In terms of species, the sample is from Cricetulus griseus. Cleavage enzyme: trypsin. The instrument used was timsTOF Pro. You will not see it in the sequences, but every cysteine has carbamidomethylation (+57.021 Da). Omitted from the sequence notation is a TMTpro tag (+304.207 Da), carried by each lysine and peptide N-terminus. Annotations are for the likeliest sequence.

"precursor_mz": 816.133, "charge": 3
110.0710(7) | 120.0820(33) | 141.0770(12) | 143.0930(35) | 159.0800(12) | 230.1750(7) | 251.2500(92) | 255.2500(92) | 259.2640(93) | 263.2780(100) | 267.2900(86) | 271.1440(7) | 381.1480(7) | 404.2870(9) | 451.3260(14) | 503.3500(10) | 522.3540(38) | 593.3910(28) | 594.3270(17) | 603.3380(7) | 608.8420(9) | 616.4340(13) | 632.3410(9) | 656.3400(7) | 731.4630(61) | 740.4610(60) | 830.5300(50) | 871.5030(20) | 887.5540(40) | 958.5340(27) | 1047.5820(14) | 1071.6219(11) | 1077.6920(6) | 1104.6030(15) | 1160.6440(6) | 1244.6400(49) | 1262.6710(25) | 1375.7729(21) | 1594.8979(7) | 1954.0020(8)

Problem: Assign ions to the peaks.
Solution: 522.3540 -> y2 +AK, 593.3910 -> y3 +A, 740.4610 -> y4 +F, 871.5030 -> y5 +M, 958.5340 -> y6 +S, 1071.6219 -> y7 +L, 404.2870 -> b1 +V, 503.3500 -> b2 +V, 616.4340 -> b3 +L, 731.4630 -> b4 +D, 830.5300 -> b5 +V, 887.5540 -> b6 +G, 1047.5820 -> b7 +C, 1104.6030 -> b8 +G, 1262.6710 -> b10 +TG, 120.0820 -> immonium F

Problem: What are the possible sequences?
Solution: VVLDVGCGTGILSMFAAK
Certainty: 90%

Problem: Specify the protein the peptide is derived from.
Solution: Protein arginine N-methyltransferase 3 (Prmt3, A0A8C2QFL4), residues 253 to 270 (other genes whose proteins hold it: 1).

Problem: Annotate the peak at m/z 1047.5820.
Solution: The ion observed at m/z 1047.5820 is b7. It represents the first 7 residues (VVLDVGC), charge 1+.

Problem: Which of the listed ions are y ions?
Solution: y2, y3, y4, y5, y6 and y7.

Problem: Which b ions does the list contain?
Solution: b1, b2, b3, b4, b5, b6, b7, b8 and b10.